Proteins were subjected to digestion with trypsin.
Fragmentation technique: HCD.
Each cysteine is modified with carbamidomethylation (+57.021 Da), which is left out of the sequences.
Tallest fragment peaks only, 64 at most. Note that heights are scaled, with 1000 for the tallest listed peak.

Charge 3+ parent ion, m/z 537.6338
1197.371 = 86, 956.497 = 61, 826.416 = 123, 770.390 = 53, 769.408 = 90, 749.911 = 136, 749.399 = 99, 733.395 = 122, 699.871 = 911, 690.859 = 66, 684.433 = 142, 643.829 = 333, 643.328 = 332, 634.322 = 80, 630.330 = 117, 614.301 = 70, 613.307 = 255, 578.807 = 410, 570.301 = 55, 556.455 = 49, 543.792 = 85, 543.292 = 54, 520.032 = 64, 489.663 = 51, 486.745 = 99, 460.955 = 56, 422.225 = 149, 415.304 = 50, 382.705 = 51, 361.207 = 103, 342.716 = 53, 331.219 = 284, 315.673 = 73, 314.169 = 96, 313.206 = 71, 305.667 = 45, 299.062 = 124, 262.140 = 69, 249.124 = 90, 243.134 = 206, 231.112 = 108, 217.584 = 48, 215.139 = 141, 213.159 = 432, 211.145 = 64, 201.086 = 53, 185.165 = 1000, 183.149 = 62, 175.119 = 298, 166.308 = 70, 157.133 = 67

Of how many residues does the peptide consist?
A total of 14 residues.

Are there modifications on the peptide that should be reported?
Nope.

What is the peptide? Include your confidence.
#1 LVLEALENVPSDRR (confident)

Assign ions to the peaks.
{"y1": 175.119, "a2": 185.165, "internal EA": 201.086, "b2": 213.159, "internal LE-CO": 215.139, "internal LE": 243.134, "y2-H2O": 313.206, "internal LEA": 314.169, "y5^2": 315.673, "y2": 331.219, "y7^2": 422.225, "y8^2": 486.745, "y9^2": 543.292, "y10^2": 578.807, "y5-NH3": 613.307, "y5": 630.330, "y11-H2O^2": 634.322, "y11^2": 643.328, "y11^2 13C": 643.829, "y12-H2O^2": 690.859, "y12^2": 699.871, "y13^2": 749.399, "y7-NH3": 826.416}

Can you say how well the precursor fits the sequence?
The error is +0.5 ppm relative to the theoretical m/z of 537.6335.

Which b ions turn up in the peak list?
b2.

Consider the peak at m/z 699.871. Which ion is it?
m/z 699.871 is assigned as y12^2, that is, the last 12 residues (LEALENVPSDRR), charge 2+.

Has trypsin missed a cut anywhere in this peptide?
Missed after R13; count 1.